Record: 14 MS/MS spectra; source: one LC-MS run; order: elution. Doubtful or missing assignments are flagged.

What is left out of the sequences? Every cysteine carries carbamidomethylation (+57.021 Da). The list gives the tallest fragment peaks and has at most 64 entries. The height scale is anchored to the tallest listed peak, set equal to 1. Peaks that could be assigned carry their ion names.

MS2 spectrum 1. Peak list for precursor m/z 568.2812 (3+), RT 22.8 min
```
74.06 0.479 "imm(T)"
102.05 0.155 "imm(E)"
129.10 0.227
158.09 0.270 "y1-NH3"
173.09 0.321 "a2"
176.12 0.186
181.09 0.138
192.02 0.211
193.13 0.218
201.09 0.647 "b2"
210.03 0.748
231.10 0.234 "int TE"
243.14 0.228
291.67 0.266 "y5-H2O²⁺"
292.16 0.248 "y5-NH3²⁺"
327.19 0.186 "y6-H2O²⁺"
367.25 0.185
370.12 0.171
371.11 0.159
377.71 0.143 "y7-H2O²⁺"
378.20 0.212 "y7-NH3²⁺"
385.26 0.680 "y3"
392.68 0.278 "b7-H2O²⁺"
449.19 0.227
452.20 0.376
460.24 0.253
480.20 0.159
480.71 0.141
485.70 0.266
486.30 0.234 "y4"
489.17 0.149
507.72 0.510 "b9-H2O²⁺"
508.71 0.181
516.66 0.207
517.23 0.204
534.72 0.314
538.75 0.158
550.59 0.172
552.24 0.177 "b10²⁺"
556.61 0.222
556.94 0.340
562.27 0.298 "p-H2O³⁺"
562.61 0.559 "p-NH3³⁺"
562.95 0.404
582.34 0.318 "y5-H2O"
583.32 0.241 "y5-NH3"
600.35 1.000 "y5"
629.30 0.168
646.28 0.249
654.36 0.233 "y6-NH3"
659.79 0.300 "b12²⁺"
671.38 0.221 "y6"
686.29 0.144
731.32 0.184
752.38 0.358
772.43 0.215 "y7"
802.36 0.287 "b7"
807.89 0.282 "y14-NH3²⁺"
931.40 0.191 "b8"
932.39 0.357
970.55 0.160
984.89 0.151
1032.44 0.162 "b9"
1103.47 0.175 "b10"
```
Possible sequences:
1) AENKTEEETANTPIR - 0.99
Error: +2.8 ppm
Cleavages seen: 7 of 14
From protein: Small ribosomal subunit protein uS19 (rps19, I3R7Q5)
Taxon: Haloferax mediterranei

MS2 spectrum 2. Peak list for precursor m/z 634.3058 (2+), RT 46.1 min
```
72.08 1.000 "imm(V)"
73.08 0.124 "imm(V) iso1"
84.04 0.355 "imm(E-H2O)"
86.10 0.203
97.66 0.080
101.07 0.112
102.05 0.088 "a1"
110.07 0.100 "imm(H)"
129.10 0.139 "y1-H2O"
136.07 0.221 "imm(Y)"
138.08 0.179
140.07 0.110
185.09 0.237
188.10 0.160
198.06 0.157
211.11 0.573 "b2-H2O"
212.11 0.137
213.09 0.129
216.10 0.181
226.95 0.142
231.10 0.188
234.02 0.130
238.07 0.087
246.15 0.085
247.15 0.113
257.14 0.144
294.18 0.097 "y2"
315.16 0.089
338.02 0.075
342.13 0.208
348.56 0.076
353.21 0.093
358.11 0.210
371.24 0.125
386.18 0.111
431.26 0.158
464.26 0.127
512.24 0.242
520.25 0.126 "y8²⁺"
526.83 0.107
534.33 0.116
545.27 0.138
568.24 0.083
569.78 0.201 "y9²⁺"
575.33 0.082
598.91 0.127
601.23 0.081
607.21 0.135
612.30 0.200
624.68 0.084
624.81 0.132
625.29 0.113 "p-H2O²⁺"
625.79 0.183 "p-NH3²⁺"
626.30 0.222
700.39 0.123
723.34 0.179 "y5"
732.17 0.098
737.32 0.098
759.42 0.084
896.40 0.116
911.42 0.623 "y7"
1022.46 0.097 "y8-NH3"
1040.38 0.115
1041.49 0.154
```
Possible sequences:
1) (ac)-SVQSTYEHFK - 0.90
Error: +7.1 ppm
Cleavages seen: 5 of 9
From protein: Uncharacterized protein (E6P09_13510, A0A4P8P631)
Taxon: Haloferax mediterranei

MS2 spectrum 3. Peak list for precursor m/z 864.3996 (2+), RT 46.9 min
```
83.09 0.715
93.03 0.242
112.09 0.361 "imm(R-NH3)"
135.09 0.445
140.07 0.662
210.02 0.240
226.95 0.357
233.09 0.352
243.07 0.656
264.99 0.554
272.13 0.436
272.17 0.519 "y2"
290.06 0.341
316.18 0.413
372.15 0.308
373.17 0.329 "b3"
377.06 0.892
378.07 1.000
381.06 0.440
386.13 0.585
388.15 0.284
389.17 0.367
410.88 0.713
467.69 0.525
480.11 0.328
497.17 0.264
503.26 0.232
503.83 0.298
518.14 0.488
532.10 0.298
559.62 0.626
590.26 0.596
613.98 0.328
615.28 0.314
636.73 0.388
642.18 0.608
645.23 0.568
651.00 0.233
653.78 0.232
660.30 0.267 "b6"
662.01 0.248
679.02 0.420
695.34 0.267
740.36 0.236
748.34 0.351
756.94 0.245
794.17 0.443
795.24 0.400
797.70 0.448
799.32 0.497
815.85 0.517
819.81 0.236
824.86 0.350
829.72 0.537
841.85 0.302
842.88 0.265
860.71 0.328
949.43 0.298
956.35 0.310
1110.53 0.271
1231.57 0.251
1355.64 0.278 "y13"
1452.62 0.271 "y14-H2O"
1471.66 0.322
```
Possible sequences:
1) KEDGTETSVFSGSMPR - 0.60

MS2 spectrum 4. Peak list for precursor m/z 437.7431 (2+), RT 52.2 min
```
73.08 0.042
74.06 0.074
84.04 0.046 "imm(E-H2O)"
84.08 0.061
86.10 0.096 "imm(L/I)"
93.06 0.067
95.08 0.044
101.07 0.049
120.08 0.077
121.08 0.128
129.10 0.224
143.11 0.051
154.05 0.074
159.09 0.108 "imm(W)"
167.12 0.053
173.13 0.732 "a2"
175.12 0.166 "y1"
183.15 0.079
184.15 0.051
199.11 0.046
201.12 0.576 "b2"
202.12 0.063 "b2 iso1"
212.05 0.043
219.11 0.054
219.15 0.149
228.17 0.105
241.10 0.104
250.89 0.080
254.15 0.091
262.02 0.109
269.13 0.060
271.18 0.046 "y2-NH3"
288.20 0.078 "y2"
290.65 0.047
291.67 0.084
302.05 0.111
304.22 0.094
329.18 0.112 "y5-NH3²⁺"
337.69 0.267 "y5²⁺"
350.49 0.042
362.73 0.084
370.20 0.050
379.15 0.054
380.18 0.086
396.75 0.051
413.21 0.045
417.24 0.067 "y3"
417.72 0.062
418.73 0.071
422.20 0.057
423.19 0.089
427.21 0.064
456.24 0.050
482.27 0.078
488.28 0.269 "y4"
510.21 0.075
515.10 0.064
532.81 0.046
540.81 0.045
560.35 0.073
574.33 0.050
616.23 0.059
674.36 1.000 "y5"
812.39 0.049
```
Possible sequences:
1) TVWAELR - 0.99
Error: +0.9 ppm
Cleavages seen: 5 of 6
From protein: Respiratory nitrate reductase subunit alpha (narG, I3R9M9)
Taxon: Haloferax mediterranei

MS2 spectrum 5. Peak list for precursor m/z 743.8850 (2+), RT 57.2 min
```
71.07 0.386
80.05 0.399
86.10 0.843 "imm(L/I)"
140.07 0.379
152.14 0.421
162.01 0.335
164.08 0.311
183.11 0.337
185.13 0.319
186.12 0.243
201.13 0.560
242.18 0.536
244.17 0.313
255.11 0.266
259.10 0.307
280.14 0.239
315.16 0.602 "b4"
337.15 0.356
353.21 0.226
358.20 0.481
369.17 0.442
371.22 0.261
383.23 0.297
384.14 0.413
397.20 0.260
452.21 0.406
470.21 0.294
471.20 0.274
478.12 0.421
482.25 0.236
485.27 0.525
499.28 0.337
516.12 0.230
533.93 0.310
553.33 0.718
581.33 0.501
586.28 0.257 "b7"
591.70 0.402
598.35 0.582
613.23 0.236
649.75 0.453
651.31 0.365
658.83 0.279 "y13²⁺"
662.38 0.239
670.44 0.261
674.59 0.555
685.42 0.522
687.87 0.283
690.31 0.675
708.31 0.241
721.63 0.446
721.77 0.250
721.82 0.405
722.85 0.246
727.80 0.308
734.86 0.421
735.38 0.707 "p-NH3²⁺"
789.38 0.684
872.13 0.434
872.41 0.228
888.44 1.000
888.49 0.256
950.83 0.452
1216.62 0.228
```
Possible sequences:
1) LGGSAEANLDELAAR - 0.60

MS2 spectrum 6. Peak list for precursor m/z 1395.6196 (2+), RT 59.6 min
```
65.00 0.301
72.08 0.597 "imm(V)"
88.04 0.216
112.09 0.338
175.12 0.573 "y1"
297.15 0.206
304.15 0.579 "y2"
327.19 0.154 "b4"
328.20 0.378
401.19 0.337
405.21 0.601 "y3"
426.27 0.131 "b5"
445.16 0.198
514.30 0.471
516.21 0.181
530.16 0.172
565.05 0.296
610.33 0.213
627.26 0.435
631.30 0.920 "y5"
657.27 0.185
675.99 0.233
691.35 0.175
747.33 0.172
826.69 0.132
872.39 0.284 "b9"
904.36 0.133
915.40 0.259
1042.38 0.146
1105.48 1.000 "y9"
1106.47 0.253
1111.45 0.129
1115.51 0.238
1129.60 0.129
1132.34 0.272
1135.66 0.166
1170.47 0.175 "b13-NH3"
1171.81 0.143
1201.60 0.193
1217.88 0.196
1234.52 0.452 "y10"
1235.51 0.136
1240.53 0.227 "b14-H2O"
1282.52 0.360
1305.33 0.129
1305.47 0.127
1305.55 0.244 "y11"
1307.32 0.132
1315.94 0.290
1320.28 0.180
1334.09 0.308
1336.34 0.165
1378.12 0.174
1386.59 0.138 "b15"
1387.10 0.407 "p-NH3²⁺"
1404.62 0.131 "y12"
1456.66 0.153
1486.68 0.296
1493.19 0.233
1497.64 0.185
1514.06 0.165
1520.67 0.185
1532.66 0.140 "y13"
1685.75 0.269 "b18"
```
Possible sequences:
1) GAVVVSDDEGGSNAQVAEPFDDPETER - 0.90
Error: -0.6 ppm
Cleavages seen: 12 of 26
From protein: Halocyanin (hcp5, I3R6L9)
Taxon: Haloferax mediterranei

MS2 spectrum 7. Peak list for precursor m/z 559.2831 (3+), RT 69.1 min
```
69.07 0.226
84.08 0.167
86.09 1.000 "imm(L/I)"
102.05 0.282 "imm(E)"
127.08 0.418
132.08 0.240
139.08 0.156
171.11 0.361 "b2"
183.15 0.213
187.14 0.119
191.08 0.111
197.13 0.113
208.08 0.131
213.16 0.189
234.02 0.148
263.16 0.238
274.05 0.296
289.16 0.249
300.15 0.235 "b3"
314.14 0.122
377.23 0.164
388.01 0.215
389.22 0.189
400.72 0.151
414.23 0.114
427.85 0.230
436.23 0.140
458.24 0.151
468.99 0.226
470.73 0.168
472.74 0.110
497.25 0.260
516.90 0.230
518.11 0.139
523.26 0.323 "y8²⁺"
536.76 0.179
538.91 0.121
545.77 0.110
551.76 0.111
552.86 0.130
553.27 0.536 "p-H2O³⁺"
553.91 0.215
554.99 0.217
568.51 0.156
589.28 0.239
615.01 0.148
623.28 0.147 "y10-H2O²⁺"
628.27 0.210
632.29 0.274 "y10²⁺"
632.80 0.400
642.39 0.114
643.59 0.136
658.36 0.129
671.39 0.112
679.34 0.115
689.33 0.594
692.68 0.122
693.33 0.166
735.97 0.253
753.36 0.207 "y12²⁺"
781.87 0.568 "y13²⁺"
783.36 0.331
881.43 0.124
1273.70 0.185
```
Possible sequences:
1) LGEISMDMPELERR - 0.90
Error: +12.2 ppm
Cleavages seen: 5 of 13
From protein: Elongation factor 2 (tef2, I3R1H0)
Taxon: Haloferax mediterranei

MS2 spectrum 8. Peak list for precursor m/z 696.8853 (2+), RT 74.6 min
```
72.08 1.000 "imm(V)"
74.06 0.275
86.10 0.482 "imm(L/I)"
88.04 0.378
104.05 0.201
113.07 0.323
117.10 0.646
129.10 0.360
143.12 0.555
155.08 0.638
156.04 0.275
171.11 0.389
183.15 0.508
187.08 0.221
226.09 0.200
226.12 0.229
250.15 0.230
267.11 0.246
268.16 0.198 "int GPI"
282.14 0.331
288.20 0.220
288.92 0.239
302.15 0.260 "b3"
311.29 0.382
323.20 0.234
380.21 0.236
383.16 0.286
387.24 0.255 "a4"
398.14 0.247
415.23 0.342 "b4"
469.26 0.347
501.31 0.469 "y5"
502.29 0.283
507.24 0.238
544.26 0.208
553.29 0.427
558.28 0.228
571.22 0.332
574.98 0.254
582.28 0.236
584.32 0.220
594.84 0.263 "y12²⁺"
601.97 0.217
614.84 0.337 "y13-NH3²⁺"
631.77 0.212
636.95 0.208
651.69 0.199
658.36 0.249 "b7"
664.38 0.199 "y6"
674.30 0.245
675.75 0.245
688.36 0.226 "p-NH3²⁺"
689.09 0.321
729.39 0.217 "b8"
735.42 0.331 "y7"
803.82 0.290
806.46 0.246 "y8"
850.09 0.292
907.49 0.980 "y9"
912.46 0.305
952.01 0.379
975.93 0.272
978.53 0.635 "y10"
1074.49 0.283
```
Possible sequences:
1) FGPIATAAYGIGVR - 0.99
Error: -0.1 ppm
Cleavages seen: 8 of 13

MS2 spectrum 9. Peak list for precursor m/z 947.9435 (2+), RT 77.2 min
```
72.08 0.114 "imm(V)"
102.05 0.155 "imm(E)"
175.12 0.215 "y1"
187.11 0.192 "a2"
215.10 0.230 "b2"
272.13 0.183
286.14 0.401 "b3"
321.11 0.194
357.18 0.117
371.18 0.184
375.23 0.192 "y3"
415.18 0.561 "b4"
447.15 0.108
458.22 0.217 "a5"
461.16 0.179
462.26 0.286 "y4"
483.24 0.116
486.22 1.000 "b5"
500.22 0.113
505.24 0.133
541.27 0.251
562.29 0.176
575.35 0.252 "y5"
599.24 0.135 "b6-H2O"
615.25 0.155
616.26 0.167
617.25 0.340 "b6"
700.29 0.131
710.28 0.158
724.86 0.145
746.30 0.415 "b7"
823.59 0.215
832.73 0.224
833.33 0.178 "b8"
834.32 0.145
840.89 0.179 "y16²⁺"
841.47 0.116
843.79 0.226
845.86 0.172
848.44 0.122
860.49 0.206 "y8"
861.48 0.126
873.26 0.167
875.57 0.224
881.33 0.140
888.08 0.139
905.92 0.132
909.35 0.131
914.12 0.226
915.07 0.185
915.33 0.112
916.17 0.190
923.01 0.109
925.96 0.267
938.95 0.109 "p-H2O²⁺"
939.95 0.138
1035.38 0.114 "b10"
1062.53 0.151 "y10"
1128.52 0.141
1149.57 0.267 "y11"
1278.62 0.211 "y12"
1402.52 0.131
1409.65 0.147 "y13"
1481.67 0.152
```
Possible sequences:
1) DVAEAMESDSGIDLSSLR - 0.99
Error: +5.2 ppm
Cleavages seen: 12 of 17
From protein: Glycerol kinase (glpK, I3R4Z8)
Taxon: Haloferax mediterranei

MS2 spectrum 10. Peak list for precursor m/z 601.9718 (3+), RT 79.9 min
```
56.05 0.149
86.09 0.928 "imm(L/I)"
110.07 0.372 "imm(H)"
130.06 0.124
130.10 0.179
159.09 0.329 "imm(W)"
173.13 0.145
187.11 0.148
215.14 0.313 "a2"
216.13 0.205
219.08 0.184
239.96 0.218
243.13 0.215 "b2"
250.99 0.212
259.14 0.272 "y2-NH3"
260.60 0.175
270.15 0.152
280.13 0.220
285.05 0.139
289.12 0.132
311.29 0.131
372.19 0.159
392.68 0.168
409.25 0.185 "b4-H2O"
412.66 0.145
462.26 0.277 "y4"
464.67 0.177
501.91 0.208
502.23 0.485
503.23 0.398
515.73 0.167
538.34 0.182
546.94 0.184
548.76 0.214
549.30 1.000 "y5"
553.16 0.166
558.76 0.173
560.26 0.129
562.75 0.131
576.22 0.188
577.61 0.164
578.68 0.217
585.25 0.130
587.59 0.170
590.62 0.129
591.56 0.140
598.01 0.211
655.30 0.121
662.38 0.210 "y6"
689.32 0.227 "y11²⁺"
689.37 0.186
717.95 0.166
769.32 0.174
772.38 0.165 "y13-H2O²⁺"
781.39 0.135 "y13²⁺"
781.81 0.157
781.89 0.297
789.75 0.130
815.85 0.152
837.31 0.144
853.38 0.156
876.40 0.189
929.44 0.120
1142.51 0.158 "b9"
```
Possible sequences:
1) ELALYHDNWLSSVTR - 0.90
Error: -0.9 ppm
Cleavages seen: 5 of 14
From protein: Type II secretion system protein (virB11, I3R3D8)
Taxon: Haloferax mediterranei

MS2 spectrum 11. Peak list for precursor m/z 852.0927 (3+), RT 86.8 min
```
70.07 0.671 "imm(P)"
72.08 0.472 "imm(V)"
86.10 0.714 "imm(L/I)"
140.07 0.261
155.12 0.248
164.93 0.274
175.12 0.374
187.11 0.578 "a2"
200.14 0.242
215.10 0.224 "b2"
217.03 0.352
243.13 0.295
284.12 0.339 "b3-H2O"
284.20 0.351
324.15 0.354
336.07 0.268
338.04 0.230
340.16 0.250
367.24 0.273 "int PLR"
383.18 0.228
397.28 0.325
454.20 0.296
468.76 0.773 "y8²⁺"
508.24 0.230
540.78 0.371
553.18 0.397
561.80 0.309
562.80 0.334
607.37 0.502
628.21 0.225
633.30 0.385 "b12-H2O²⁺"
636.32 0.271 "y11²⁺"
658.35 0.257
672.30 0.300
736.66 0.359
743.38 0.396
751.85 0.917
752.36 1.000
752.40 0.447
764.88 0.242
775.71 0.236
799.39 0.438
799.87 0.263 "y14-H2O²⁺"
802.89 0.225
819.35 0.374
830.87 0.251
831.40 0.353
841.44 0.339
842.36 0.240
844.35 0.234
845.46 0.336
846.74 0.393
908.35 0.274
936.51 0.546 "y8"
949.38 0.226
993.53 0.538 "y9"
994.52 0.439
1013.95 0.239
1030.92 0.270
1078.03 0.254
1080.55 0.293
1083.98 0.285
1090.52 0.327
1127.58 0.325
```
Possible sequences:
1) DVSVGNPLREDTFMGPLIEAEHK - 0.60

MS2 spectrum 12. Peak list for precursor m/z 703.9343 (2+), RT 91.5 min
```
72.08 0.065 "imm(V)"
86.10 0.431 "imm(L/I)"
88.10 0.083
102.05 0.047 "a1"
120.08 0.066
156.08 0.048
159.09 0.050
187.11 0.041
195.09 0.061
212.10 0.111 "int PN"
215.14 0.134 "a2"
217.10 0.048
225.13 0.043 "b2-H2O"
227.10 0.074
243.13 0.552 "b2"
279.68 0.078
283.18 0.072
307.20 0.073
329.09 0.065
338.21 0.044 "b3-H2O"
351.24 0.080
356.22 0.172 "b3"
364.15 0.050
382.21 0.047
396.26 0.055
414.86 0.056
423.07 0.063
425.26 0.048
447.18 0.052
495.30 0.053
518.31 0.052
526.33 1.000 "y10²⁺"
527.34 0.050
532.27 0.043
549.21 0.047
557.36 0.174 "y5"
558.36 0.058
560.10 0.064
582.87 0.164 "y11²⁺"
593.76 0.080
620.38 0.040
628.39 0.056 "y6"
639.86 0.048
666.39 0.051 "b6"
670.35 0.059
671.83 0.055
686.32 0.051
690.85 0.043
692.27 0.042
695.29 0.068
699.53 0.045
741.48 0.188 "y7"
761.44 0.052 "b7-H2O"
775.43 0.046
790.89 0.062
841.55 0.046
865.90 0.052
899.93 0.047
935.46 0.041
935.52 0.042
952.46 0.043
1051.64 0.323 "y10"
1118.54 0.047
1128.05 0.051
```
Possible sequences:
1) EILPNVLAPITVK - 0.90
Error: -0.3 ppm
Cleavages seen: 5 of 12
From protein: ABC transporter permease (dppC, I3R9W9)
Taxon: Haloferax mediterranei

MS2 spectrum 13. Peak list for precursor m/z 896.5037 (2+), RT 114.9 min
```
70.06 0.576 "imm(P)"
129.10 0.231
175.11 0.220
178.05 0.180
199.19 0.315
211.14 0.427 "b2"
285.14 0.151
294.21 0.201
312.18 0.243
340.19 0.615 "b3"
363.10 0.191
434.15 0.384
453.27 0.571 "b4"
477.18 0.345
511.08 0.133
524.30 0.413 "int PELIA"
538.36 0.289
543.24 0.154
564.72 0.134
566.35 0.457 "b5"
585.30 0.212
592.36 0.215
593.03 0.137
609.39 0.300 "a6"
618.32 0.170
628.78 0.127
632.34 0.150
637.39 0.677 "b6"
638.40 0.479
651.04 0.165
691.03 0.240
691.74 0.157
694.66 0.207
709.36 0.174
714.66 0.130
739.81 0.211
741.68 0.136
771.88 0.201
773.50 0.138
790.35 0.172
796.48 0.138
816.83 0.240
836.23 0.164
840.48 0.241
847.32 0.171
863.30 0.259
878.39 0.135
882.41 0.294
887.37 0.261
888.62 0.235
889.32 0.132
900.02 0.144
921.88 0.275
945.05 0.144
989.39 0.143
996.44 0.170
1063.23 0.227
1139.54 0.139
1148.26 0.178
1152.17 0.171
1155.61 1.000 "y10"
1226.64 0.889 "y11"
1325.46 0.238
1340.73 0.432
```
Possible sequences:
1) LPELIAPLGDWAVLER - 0.90
Error: -0.1 ppm
Cleavages seen: 5 of 15
From protein: Alpha/beta hydrolase (mhpC, I3R7I6)
Taxon: Haloferax mediterranei

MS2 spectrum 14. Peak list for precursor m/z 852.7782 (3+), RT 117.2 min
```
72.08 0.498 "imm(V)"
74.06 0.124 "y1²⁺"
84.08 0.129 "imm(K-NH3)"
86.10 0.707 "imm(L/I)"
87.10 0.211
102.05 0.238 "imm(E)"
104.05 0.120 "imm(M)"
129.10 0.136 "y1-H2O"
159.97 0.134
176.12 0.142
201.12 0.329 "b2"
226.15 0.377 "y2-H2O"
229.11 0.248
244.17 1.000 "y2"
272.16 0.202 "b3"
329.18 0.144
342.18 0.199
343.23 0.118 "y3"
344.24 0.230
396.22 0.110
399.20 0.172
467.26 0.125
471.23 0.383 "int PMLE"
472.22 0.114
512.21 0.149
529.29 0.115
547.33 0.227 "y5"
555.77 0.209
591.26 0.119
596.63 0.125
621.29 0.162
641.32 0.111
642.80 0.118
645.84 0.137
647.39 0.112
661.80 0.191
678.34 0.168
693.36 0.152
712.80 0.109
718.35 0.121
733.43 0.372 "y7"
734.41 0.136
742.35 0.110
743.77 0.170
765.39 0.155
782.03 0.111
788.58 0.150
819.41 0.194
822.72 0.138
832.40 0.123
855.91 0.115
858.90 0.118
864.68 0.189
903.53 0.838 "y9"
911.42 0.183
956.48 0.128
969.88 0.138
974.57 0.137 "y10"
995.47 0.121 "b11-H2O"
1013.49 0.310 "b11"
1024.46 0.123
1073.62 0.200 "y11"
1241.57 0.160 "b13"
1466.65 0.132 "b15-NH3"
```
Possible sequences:
1) TVAVGDGANDLPMLEVAGLSVGFVPK - 0.90
Error: -6.9 ppm
Cleavages seen: 12 of 25
From protein: phosphoserine phosphatase (serB, I3R8R1)
Taxon: Haloferax mediterranei

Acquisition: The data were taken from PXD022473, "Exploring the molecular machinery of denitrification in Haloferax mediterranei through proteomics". Sample species: Haloferax mediterranei ATCC 33500. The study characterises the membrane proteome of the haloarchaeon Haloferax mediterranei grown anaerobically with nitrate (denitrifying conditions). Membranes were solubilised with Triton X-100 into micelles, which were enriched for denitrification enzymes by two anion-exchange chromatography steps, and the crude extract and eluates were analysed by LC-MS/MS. Sample conditions: strain: R-4 (ATCC 33500); material: membrane fraction (detergent micelles); genotype: wild type; treatment: anaerobic with 50 mM nitrate (denitrifying); time: 6 days anaerobic incubation; medium: 20% salt water with 0.5% yeast extract; extract: Triton X-100 solubilised membrane proteins; method: reversed-phase peptide LC, positive ESI QTOF, Auto MS/MS. Cleavage enzyme: trypsin. Fragmentation: CID.